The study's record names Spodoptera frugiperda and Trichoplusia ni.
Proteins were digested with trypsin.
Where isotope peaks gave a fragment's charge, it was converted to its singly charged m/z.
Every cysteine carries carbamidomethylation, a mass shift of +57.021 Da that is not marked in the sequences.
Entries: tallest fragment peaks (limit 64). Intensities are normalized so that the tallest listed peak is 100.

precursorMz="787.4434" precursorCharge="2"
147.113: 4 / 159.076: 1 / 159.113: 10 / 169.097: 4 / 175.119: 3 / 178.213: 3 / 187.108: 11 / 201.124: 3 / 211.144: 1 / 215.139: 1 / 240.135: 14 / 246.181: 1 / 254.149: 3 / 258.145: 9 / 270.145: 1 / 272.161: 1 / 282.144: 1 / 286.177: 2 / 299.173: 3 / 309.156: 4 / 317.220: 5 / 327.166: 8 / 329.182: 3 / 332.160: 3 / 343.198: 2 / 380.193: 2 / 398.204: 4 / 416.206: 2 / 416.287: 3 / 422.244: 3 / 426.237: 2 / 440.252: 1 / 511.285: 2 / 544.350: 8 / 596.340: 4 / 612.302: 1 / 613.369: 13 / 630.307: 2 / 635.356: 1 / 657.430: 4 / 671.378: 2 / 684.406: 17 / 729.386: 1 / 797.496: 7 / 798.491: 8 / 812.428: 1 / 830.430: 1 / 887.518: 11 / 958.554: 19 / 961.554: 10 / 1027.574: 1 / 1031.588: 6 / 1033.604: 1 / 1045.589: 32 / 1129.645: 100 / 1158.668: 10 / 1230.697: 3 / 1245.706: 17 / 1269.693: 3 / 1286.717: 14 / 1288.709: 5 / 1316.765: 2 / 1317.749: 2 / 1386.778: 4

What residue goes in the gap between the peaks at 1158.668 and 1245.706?
Spacing 87.038 -> serine (S), residue mass 87.032.

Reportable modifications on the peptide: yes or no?
None to report.

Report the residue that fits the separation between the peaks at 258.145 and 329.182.
Observed difference: 71.037. Matching residue: alanine (A). Residue mass: 71.037.

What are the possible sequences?
GSLASLSATELGAVAVK (secure, 99%)

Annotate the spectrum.
y11 = 1045.589; y10 = 958.554; y13 = 1245.706; b3-18 = 240.135; y9 = 887.518; y12 = 1158.668; b3 = 258.145; y6 = 544.350; y3 = 317.220; y1 = 147.113; y7 = 657.430; b5-18 = 398.204; int. GAVA = 299.173; b4 = 329.182; y4 = 416.287; int. SLA-18 = 254.149; b6-18 = 511.285; y2 = 246.181; y11-18 = 1027.574; int. SLA = 272.161